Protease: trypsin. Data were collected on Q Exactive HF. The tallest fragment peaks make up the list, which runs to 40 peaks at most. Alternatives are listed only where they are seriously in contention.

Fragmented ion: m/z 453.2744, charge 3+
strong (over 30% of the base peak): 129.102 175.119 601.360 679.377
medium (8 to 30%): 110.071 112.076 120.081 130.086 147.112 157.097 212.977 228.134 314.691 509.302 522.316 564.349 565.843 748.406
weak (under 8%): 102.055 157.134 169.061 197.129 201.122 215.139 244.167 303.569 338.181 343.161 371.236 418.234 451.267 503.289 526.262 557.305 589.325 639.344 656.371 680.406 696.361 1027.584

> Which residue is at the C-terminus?
It is arginine (R).

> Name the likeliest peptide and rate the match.
GVALLRPEPLHR [99%]

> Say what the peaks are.
601.360 y10^2 | 129.102 a2 | 175.119 y1 | 565.843 y9^2 | 157.097 b2 | 228.134 b3 | 110.071 imm. H | 509.302 y8^2 | 748.406 y6 | 522.316 y4 | 102.055 imm. E

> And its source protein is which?
Phosphatidylserine lipase ABHD16A (ABHD16A, Q1JPD2), residues 179 to 190.